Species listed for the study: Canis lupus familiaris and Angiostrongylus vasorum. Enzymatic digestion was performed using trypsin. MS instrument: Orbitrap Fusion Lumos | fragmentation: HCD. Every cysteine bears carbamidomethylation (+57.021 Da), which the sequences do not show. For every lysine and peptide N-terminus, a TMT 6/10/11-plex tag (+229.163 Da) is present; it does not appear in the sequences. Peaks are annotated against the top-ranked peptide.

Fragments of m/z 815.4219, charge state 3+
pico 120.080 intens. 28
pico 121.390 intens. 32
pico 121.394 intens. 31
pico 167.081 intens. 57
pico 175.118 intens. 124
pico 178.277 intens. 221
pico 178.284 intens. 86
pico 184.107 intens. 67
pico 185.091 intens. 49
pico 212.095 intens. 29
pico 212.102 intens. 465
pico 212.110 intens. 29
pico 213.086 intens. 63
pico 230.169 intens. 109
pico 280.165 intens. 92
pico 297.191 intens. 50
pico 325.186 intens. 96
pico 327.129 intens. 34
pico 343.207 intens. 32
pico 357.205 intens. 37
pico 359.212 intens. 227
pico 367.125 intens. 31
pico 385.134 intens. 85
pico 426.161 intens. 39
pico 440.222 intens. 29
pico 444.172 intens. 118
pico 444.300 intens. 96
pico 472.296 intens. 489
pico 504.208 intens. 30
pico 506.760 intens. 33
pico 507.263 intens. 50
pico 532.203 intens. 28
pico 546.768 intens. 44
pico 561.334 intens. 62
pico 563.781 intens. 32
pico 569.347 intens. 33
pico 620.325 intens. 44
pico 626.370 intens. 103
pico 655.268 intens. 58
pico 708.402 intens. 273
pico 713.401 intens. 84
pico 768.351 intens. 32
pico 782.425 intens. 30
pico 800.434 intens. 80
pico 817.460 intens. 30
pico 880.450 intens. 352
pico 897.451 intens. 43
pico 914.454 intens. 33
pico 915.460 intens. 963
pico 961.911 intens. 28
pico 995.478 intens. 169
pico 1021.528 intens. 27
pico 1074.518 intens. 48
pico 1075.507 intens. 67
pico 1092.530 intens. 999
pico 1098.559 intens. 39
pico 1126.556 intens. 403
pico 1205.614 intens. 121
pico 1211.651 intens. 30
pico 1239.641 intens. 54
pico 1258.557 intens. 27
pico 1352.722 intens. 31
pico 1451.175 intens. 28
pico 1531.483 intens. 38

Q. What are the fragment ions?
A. y1 (175.12), y5 (561.33), y6 (708.40), y8 (880.45), y9 (995.48), y10 (1092.53), y10(2+) (546.77), y11 (1205.61), b1 (359.21), b2 (472.30), b3 (569.35), b4 (626.37), b5 (713.40), b6 (800.43), b7 (915.46), b9 (1126.56), b10 (1239.64), b11 (1352.72), y10-18 (1074.52), y10-17 (1075.51), b6-18 (782.43), b7-18 (897.45), a2 (444.30), a9 (1098.56), a10 (1211.65), internal PN-28 (184.11), internal DP-28 (185.09), internal PN (212.10), internal DP (213.09), internal PNI (325.19), internal DPN (327.13), internal PDGD (385.13), internal PGSSD (444.17), internal PDGDF (532.20), imm F (120.08), tag ion (230.17)

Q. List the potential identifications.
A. EIPGSSDPNIIPDGDFSSLVR (high, 99%)